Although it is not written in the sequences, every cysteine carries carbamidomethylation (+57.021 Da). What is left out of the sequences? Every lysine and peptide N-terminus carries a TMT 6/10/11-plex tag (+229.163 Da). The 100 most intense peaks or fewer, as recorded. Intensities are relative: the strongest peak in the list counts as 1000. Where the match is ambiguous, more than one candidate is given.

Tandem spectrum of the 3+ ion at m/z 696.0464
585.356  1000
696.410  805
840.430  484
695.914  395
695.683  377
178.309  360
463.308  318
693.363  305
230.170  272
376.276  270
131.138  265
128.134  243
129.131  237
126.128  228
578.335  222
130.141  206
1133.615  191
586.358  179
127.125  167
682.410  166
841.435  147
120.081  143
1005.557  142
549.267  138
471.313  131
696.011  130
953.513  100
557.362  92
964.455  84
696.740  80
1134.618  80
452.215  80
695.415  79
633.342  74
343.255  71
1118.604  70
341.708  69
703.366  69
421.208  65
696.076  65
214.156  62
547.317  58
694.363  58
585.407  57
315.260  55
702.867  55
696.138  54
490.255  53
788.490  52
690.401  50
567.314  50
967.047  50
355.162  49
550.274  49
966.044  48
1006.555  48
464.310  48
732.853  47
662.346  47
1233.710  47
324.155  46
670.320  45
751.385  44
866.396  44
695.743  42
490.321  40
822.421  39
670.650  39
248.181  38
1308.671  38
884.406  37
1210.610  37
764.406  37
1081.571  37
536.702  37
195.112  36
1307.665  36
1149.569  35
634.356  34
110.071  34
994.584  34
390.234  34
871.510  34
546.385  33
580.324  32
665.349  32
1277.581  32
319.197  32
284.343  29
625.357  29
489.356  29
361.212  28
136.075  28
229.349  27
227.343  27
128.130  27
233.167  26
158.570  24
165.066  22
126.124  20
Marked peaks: 376.276 -> y1 +K; 463.308 -> y2 +S; 578.335 -> y3 +D; 693.363 -> y4 +D; 840.430 -> y5 +F; 953.513 -> y6 +I; 1081.571 -> y7 +Q; 1210.610 -> y8 +E; 1307.665 -> y9 +P; 702.867 -> y10++ +P; 751.385 -> y11++ +P; 343.255 -> b1 +I; 471.313 -> b2 +Q; 585.356 -> b3 +N; 682.410 -> b4 +P; 1005.557 -> b7 +PPE; 1133.615 -> b8 +Q; 822.421 -> y5-H2O; 315.260 -> a1; 557.362 -> a3; 195.112 -> PP internal; 324.155 -> PPE internal; 355.162 -> PEQ internal; 421.208 -> PPPE internal; 452.215 -> PPEQ internal; 549.267 -> PPPEQ internal; 662.346 -> PPPEQI internal; 120.081 -> imm. F; 230.170 -> cleaved tag; 126.124 -> reporter ion; 126.128 -> reporter ion; 127.125 -> reporter ion; 128.130 -> reporter ion; 128.134 -> reporter ion; 129.131 -> reporter ion; 130.141 -> reporter ion; 131.138 -> reporter ion; 464.310 -> y2 iso1; 550.274 -> PPPEQ internal iso1; 586.358 -> b3 iso1; 694.363 -> y4 iso1; 703.366 -> y10++ iso1; 841.435 -> y5 iso1; 1006.555 -> b7 iso1; 1134.618 -> b8 iso1; 1308.671 -> y9 iso1
Possible peptides: {"IQNPPPEQIFDDSK": 0.99}
Modified residues: only the fixed ones; Molecular formula: C88[13C]8H150N20[15N]2O29; Intensity explained: 62%; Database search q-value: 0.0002; Neutral mass: 2085.117 Da; Order not shown by the fragments: none

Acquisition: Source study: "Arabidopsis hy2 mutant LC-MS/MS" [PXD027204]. The biological source of the sample is Arabidopsis thaliana. Proteolytic enzyme: trypsin. Spectra were recorded on Orbitrap Fusion Lumos using HCD fragmentation.